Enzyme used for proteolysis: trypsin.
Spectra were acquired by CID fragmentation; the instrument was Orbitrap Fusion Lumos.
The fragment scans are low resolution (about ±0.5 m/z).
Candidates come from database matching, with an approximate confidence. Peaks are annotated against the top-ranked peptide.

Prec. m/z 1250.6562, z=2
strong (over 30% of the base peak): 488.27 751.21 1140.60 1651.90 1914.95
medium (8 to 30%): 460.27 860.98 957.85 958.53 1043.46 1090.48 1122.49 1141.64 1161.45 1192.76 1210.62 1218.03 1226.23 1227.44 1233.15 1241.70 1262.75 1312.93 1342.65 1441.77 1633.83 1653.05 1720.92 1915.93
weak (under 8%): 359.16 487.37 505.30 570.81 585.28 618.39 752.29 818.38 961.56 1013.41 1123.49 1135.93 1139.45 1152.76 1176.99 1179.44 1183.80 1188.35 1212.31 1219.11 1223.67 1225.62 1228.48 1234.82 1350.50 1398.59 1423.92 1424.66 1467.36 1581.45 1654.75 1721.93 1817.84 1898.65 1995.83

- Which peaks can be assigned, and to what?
  1140.60 [y8] | 1651.90 [y13] | 751.21 [b5-H3PO4] | 488.27 [b2] | 1914.95 [y16-H3PO4] | 1342.65 [b10-H2O] | 1312.93 [y10] | 1262.75 [b10-H3PO4] | 1653.05 [y13 isotope] | 1720.92 [y14-H3PO4] | 1141.64 [y8 isotope] | 1441.77 [y11] | 860.98 [y14-H3PO4++] | 1241.70 [y9] | 1161.45 [b9-H3PO4] | 1915.93 [y15] | 1090.48 [b8-H3PO4] | 958.53 [y15++ or y16-H3PO4++] | 1633.83 [y13-H2O] | 1043.46 [y7] | 460.27 [a2] | 1817.84 [y15-H3PO4] | 961.56 [b7-H3PO4] | 585.28 [b3] | 752.29 [b5-H3PO4 isotope] | 505.30 [y2] | 487.37 [y2-H2O] | 818.38 [y5] | 1188.35 [b8] | 1995.83 [b16] | 618.39 [y3] | 1654.75 [a13] | 1424.66 [y11-NH3] | 1721.93 [y14-H3PO4 isotope] | 1223.67 [y9-H2O]

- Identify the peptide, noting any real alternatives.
  1. [TMT6plex]-EEPPS[Phospho]PIEATPPQSLLEK[TMT6plex]	99%

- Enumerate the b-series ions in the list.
  b2, b3, b8 and b16.